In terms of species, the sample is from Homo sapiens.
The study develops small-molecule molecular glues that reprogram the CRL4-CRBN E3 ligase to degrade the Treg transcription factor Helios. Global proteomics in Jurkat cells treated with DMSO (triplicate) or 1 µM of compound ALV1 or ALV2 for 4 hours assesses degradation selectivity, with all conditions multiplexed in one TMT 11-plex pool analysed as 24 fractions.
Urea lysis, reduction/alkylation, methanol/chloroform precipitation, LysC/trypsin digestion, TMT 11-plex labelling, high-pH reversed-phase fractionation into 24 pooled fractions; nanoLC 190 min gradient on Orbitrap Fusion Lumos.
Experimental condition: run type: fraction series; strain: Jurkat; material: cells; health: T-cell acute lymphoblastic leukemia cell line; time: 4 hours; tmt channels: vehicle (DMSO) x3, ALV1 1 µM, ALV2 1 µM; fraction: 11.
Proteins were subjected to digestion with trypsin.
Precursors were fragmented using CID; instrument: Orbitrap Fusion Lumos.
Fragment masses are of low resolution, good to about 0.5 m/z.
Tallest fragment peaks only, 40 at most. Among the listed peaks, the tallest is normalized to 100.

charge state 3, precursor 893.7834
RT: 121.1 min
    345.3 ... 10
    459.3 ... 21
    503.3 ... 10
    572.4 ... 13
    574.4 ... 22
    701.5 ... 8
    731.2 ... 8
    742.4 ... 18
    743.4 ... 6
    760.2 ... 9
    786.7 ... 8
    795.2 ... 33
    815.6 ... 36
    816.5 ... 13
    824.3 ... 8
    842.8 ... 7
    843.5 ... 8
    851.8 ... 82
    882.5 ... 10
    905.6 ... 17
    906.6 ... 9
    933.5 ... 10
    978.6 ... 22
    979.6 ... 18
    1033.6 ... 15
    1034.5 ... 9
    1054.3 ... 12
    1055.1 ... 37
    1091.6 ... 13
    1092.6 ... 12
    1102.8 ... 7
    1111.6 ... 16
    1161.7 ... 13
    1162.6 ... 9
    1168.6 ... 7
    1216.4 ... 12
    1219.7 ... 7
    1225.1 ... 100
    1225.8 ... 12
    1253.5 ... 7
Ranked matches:
1) (tmt)-SADAPAYQQGQNQLYNELNLGR [0.99]
Modified residues: a TMT 6/10/11-plex tag on the N-terminus
Intensity explained: 77%
Bonds covered: 16 of 21
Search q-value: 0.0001
Source protein: T-cell surface glycoprotein CD3 zeta chain (CD247, P20963)
Residues: 58-79
Ions assigned: 345.3 -> y(3); 459.3 -> y(4); 572.4 -> y(5); 701.5 -> y(6); 815.6 -> y(7); 978.6 -> y(8); 1091.6 -> y(9); 1219.7 -> y(10); 760.2 -> y(13)^2; 824.3 -> y(14)^2; 503.3 -> b(3); 574.4 -> b(4); 742.4 -> b(6); 905.6 -> b(7); 1033.6 -> b(8); 1161.7 -> b(9); 795.2 -> b(13)^2; 851.8 -> b(14)^2; 1225.1 -> b(20)^2; 1253.5 -> b(21)^2; 731.2 -> b(12)^2 or y(12)^2; 743.4 -> b(6)+i; 816.5 -> y(7)+i; 906.6 -> b(7)+i; 979.6 -> y(8)+i; 1034.5 -> b(8)+i; 1162.6 -> b(9)+i